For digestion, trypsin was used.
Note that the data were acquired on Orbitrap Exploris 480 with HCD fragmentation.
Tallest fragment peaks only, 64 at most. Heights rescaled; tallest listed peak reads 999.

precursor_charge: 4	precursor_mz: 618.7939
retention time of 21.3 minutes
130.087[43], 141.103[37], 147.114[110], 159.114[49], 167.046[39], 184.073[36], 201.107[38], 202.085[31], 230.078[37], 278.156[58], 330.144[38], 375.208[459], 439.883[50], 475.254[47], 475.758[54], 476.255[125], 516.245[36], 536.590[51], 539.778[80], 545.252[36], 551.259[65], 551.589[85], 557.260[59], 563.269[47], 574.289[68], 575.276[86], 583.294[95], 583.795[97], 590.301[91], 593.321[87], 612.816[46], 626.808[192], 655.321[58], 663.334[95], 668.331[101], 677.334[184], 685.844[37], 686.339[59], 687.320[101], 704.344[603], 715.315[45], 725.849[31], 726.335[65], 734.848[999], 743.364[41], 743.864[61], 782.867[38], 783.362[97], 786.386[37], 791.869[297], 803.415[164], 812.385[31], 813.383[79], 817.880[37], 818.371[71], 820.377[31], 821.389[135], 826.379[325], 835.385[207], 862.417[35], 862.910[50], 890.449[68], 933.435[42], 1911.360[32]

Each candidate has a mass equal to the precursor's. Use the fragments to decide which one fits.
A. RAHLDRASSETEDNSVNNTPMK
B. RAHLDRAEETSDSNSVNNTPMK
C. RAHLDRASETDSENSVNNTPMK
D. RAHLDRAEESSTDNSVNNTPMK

Option D, RAHLDRAEESSTDNSVNNTPMK. The b and y ions that match come to 15 for A, 15 for B, 14 for C and 18 for D.

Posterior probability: 99%
Matched peaks: 147.114 y1, 278.156 y2, 375.208 y3, 476.255 y4, 590.301 y5, 704.344 y6, 803.415 y7, 890.449 y8, 593.321 b5, 475.254 b8²⁺, 539.778 b9²⁺, 583.294 b10²⁺, 626.808 b11²⁺, 677.334 b12²⁺, 734.848 b13²⁺, 791.869 b14²⁺, 835.385 b15²⁺, 557.260 b15³⁺, 130.087 y1-NH3, 686.339 y6-H2O, 687.320 y6-NH3, 786.386 y7-NH3, 551.259 y10-H2O²⁺, 574.289 b10-H2O²⁺, 668.331 b12-H2O²⁺, 725.849 b13-H2O²⁺, 726.335 b13-NH3²⁺, 782.867 b14-H2O²⁺, 783.362 b14-NH3²⁺, 826.379 b15-H2O²⁺, 933.435 b17-NH3²⁺, 184.073 internal-NS-H2O, 202.085 internal-NS, 230.078 internal-DN, 330.144 internal-NNT, 475.758 b8²⁺ M+1, 583.795 b10²⁺ M+1